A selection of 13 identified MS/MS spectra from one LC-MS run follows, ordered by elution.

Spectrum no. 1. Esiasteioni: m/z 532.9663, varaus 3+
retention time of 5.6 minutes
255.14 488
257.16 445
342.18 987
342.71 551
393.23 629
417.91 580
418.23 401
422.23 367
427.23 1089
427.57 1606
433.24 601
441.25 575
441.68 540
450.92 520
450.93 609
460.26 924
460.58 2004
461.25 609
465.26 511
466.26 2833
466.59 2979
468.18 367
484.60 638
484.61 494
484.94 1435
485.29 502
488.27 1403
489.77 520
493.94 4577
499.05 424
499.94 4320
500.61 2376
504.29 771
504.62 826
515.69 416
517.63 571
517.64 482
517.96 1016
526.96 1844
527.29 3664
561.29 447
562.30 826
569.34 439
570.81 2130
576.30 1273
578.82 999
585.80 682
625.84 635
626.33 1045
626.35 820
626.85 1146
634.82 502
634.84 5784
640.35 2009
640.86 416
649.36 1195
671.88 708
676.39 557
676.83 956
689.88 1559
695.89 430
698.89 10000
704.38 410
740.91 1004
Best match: SIKQARESQKVSHV
ID confidence: confident
Ions assigned: 255.14: y2 | 342.18: y3 | 342.71: b6(2+) | 441.25: y4 | 466.26: y12(3+) | 466.59: y12(3+) iso1 | 526.96: prec-18(3+) | 527.29: prec-17(3+) | 562.30: y10-17(2+) | 569.34: y5 | 570.81: y10(2+) | 578.82: b10(2+) | 625.84: y11-18(2+) | 626.33: y11-17(2+) | 634.84: y11(2+) | 671.88: b12(2+) | 689.88: y12-18(2+) | 698.89: y12(2+)

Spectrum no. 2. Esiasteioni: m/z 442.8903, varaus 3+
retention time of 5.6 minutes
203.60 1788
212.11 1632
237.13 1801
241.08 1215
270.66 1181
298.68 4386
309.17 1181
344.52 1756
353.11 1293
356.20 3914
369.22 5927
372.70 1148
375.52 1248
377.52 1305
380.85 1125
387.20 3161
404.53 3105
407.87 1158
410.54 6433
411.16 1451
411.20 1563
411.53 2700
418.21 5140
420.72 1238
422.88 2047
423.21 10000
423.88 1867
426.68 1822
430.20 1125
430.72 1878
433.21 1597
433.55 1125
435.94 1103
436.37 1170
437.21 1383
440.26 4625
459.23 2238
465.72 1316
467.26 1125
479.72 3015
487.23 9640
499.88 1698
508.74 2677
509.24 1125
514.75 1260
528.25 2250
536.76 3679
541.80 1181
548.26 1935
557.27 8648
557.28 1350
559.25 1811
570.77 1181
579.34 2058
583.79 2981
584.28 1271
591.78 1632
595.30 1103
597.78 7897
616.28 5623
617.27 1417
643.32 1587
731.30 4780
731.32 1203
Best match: GRGSEEDRAPRP
ID confidence: confident
Ions assigned: 298.68: y5(2+) | 356.20: y6(2+) | 369.22: y3 | 420.72: y7(2+) | 430.20: int(RGSE) | 437.21: prec-17(3+) | 440.26: y4 | 459.23: a5 | 479.72: b9(2+) | 487.23: b5 | 528.25: b10(2+) | 548.26: y10-18(2+) | 557.27: y10(2+) | 579.34: y5-17 | 597.78: b11-17(2+) | 616.28: b6 | 731.30: b7

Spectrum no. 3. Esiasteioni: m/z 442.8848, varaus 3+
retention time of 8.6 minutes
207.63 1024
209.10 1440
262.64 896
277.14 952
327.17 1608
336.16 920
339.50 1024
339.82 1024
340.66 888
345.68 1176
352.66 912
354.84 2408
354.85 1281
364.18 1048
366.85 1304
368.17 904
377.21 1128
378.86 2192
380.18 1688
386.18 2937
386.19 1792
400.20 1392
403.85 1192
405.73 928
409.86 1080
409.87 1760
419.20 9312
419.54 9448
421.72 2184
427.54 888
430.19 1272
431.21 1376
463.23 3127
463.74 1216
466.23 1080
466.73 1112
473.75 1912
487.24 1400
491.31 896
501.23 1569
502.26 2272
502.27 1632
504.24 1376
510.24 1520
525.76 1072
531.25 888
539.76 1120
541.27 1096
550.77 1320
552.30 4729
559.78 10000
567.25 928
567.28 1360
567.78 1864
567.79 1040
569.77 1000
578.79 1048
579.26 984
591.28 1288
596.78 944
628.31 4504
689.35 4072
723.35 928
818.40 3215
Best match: AHDGKEHRFMV
ID confidence: confident
Ions assigned: 209.10: b2 | 419.20: y10(3+) | 419.54: y10(3+) iso1 | 430.19: int(DGKE) | 466.23: b8(2+) | 466.73: b8(2+) iso1 | 473.75: y7(2+) | 502.26: y8(2+) | 531.25: b9-17(2+) | 539.76: b9(2+) | 550.77: y9-18(2+) | 552.30: y4 | 559.78: y9(2+) | 628.31: y10(2+) | 689.35: y5 | 818.40: y6

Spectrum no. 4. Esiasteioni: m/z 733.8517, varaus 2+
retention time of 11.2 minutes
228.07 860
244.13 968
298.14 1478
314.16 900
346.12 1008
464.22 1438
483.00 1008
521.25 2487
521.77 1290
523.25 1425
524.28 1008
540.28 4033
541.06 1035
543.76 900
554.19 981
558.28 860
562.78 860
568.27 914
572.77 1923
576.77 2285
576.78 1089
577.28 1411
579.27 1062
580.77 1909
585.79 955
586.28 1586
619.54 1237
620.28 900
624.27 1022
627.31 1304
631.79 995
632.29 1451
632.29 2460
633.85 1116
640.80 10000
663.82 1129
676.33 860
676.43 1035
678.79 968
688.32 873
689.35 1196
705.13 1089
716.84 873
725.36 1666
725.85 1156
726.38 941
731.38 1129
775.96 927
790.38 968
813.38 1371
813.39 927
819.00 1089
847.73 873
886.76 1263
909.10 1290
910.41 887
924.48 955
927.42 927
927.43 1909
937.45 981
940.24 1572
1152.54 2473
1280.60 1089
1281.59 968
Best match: HPPHMNVNPQQPA
ID confidence: fairly confident
Ions assigned: 298.14: y3-17 | 314.16: b3-18 | 464.22: b8(2+) | 523.25: y5-17 | 540.28: y5 | 568.27: y10(2+) | 576.78: b10(2+) | 577.28: b10(2+) iso1 | 631.79: b11-18(2+) | 632.29: b11-17(2+) | 640.80: b11(2+) | 676.33: int(PPHMNV) | 813.38: b7 | 910.41: b8-17 | 927.43: b8 | 1152.54: b10 | 1280.60: b11

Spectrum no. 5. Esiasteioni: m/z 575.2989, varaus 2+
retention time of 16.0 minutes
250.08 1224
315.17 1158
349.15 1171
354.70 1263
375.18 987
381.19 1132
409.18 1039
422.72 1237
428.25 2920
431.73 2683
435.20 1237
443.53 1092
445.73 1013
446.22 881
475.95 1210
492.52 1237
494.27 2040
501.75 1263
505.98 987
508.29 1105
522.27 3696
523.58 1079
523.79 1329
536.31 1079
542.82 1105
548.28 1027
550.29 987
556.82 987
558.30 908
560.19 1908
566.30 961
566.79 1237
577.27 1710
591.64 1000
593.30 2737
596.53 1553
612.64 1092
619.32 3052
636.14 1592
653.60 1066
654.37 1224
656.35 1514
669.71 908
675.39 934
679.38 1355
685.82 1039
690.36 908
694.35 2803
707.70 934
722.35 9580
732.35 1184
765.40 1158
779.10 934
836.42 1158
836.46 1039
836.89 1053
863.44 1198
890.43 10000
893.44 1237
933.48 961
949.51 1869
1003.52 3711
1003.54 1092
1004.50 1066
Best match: AELAAHEPAIQ
ID confidence: confident
Ions assigned: 409.18: int(AAHE) | 428.25: y4 | 435.20: int(AHEP) | 445.73: b9(2+) | 566.30: prec-18(2+) | 566.79: prec-17(2+) | 593.30: b6 | 694.35: y6 | 722.35: b7 | 765.40: y7 | 836.42: y8 | 890.43: b9 | 949.51: y9 | 1003.52: b10

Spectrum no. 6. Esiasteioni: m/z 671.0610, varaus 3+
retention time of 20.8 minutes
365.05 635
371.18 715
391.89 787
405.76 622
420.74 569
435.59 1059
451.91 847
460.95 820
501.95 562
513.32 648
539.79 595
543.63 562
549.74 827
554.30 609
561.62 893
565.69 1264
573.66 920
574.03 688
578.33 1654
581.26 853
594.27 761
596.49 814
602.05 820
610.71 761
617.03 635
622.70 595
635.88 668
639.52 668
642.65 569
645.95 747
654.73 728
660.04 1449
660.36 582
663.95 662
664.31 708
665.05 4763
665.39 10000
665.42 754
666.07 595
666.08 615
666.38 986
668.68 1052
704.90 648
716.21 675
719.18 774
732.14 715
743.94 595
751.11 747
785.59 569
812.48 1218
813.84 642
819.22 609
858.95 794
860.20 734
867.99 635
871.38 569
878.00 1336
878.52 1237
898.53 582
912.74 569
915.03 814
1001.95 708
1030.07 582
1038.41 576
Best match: QKMLKNLKEGGHRVLIF
ID confidence: fairly confident
Ions assigned: 371.18: b3-17 | 578.33: y10(2+) | 665.05: prec-18(3+) | 665.39: prec-17(3+) | 812.48: y14(2+) | 878.00: y15(2+) | 898.53: y8 | 915.03: b16-17(2+)

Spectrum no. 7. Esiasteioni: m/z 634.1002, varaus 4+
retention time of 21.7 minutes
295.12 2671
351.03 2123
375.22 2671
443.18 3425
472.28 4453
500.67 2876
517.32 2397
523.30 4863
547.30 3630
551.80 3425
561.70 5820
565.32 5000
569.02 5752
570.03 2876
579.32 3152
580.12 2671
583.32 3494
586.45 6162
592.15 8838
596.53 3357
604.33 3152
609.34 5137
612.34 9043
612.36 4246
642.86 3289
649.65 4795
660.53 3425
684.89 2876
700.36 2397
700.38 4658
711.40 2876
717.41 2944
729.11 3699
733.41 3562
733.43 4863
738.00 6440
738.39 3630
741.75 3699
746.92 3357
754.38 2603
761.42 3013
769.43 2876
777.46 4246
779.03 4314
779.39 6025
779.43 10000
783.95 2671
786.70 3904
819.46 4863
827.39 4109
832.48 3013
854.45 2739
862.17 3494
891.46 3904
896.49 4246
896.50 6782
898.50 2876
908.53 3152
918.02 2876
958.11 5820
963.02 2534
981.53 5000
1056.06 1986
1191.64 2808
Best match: TPPKSPSASKSRLQTAPVPMPDLK
ID confidence: fairly confident
Ions assigned: 375.22: y3 | 472.28: y4 | 604.33: b12-17(2+) | 700.36: y6 | 733.41: b14(2+) | 783.95: b15(2+) | 819.46: b16(2+) | 896.49: y8 | 908.53: b18-18(2+) | 981.53: b10

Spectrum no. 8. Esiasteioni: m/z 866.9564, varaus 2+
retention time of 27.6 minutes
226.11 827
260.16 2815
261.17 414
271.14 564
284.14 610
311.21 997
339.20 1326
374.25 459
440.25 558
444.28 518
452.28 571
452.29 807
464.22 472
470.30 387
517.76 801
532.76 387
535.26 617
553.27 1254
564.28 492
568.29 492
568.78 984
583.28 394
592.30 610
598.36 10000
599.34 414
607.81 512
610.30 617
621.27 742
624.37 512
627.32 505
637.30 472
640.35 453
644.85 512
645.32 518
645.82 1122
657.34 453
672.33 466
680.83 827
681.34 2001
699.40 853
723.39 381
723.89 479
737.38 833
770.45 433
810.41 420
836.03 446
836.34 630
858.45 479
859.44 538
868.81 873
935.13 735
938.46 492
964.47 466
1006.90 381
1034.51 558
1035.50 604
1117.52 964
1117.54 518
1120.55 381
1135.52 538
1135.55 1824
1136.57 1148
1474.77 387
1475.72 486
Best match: AAGAGPGAGPQQATPGALLQ
ID confidence: fairly confident
Ions assigned: 260.16: y2 | 271.14: b4 | 339.20: int(PGAL) | 444.28: y4 | 464.22: b7-18 | 535.26: b8-18 | 553.27: b8 | 598.36: y6 | 610.30: b9 | 699.40: y7 | 770.45: y8 | 858.45: prec-17(2+) | 1034.51: b13 | 1117.54: b14-18 | 1135.55: b14

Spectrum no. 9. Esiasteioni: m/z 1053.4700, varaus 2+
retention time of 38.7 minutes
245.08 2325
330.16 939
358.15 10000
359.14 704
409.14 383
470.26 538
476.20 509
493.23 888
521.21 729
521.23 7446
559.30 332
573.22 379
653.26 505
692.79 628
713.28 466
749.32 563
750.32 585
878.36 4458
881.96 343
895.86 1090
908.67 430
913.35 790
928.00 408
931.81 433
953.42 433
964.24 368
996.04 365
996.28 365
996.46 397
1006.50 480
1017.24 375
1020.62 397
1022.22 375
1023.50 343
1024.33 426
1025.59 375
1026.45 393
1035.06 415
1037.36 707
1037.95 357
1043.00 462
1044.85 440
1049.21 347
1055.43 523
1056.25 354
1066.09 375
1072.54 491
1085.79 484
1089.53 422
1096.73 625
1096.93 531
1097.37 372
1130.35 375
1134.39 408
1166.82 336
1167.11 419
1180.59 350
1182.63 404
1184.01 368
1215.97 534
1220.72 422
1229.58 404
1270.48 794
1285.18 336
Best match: DELYPMEPEEEANGGEILA
ID confidence: fairly confident
Ions assigned: 245.08: b2 | 330.16: a3 | 358.15: b3 | 493.23: a4 | 521.21: int(YPME) | 521.23: b4 | 559.30: y6 | 713.28: int(PMEPEE) | 749.32: b6 | 878.36: b7

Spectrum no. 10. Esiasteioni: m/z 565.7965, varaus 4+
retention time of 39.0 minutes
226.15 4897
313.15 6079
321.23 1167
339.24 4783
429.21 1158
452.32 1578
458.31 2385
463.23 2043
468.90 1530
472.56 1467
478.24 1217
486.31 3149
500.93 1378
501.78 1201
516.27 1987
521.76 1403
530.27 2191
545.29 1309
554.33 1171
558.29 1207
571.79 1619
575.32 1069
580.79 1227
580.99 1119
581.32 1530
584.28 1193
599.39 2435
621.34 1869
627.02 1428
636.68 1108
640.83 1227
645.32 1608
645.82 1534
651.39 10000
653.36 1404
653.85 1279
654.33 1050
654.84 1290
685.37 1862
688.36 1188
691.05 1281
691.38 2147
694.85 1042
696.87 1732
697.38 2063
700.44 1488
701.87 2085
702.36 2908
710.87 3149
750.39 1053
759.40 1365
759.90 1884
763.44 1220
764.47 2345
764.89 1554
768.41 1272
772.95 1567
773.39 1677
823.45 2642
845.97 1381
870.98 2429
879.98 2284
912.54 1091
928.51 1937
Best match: (ac)-M(ox)NTSFTRKSHTFLPKLFF
ID confidence: fairly confident
Ions assigned: 313.15: y2 | 554.33: y4 | 575.32: y9(2+) | 651.39: y5 | 691.05: y17(3+) | 691.38: y17(3+) iso1 | 764.47: y6 | 928.51: y15(2+)

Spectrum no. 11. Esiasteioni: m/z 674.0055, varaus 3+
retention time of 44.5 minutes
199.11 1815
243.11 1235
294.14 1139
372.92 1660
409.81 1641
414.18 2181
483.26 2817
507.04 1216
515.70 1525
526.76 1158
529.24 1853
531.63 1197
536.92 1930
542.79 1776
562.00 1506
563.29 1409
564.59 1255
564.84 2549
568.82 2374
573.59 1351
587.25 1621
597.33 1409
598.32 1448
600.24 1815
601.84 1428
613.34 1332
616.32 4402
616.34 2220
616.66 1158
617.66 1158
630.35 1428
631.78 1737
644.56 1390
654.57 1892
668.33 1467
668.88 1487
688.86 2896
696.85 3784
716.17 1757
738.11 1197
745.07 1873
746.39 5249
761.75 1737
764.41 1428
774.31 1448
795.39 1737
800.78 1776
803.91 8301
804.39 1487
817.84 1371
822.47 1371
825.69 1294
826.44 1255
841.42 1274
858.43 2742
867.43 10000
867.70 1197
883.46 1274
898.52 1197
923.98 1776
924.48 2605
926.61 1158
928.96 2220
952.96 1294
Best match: (ac)-MIQNVGNHLRRGFASMF
ID confidence: fairly confident
Ions assigned: 529.24: b4 | 542.79: y9(2+) | 616.32: y16(3+) | 668.33: y11(2+) | 696.85: y12(2+) | 746.39: y13(2+) | 858.43: y15-18(2+) | 867.43: y15(2+) | 923.98: y16(2+) | 924.48: y16(2+) iso1

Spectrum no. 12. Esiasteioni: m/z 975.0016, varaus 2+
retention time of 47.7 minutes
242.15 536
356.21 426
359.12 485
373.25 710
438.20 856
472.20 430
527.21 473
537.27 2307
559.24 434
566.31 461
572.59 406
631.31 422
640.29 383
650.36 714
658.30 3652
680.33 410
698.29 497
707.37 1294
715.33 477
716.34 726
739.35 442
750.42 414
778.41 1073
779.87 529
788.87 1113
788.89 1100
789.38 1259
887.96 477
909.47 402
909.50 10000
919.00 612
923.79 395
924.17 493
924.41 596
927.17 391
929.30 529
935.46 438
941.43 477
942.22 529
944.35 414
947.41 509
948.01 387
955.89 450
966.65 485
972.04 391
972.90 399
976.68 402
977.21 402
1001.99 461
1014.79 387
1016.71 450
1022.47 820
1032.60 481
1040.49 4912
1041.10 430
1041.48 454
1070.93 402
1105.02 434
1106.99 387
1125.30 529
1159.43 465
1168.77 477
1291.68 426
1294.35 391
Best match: SVDQDLGPEVPPENVLGAL
ID confidence: fairly confident
Ions assigned: 242.15: y3-18 | 359.12: int(DQD) | 373.25: y4 | 438.20: int(PPEN) | 472.20: int(DQDL) | 527.21: b5-18 | 537.27: int(PPENV) | 640.29: b6-18 | 650.36: int(PPENVL) | 658.30: b6 | 698.29: b7-17 | 715.33: b7 | 909.50: y9 | 924.41: b9-17 | 941.43: b9 | 1022.47: b10-18 | 1040.49: b10 | 1291.68: y13

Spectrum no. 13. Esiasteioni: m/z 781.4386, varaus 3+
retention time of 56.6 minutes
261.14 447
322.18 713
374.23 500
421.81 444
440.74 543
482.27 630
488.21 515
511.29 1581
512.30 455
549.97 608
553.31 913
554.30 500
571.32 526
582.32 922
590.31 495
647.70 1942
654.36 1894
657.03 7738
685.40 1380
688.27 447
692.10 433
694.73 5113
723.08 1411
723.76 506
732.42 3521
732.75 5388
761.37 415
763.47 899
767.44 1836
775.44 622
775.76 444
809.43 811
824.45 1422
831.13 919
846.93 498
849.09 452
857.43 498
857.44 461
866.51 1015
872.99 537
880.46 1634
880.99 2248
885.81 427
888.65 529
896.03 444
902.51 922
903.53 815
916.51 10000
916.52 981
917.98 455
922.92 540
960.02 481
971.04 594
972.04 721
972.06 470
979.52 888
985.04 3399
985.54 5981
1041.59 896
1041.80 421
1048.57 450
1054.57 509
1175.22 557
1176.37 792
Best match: AVPRGEAAGAVQELARALAHLLE
ID confidence: fairly confident
Ions assigned: 261.14: y2 | 374.23: y3 | 440.74: b10(2+) | 511.29: y4 | 554.30: b12(2+) | 582.32: y5 | 767.44: y14(2+) | 775.44: prec-18(3+) | 775.76: prec-17(3+) | 809.43: b9 | 824.45: b17(2+) | 880.46: b10 | 880.99: b18(2+) | 916.51: b19(2+) | 960.02: y19(2+) | 979.52: b11 | 985.04: b20(2+) | 985.54: b20(2+) iso1 | 1041.59: b21(2+)

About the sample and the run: In terms of species, the sample is from Mus musculus. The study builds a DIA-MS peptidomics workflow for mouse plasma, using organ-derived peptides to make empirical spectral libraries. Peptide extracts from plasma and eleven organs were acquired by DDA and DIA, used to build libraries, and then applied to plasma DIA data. The sample: material: cerebellum; extract: endogenous peptide extract. The peptides were analyzed without enzymatic digestion. Tandem mass spectra were obtained on timsTOF HT.